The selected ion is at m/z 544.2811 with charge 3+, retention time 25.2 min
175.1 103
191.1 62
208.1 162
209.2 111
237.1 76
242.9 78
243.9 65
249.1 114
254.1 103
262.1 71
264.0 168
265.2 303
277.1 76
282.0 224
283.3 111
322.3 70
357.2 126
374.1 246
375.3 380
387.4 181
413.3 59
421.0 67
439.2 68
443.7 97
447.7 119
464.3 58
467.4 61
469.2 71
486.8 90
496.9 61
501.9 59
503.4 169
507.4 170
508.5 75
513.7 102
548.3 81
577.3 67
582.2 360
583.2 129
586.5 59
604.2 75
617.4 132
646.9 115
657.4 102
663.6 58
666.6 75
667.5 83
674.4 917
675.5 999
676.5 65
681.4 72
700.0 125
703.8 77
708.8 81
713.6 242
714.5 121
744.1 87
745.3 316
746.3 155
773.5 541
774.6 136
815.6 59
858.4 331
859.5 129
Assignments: y1 +R = 175.1, y2 +S = 262.1, y3 +L = 375.3, y4 +K = 503.4, y5 +N = 617.4, y6 +G = 674.4, y7 +V = 773.5, y7++ = 387.4, y8++ +L = 443.7, y11++ +QDY = 646.9, y12++ +G = 675.5, y13++ +H = 744.1, b2 +[Carbamidomethyl]-SH = 282.0, b4 +GQ = 467.4, b5 +D = 582.2, b6 +Y = 745.3, b7 +L = 858.4, y6-NH3 = 657.4, a2 = 254.1, a4 = 439.2, b5 isotope = 583.2, b6 isotope = 746.3, y7 isotope = 774.6, b7 isotope = 859.5
Best match: [Carbamidomethyl]-SHGQDYLVGNKLSR
ID confidence: low
Alternative assignments: SH[Carbamidomethyl]GQDYLVGNKLSR [very low]
The peaks do not settle the modification site.

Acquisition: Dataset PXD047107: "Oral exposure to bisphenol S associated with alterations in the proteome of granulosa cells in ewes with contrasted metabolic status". Sample origin: Ovis aries. Conditions of this sample: strain: Ile-de-France; material: granulosa cells from preovulatory follicles; fraction: gel band 4. Protease: trypsin. Spectrometer: LTQ Orbitrap Velos. MS2 resolution: low (0.5 m/z tolerance).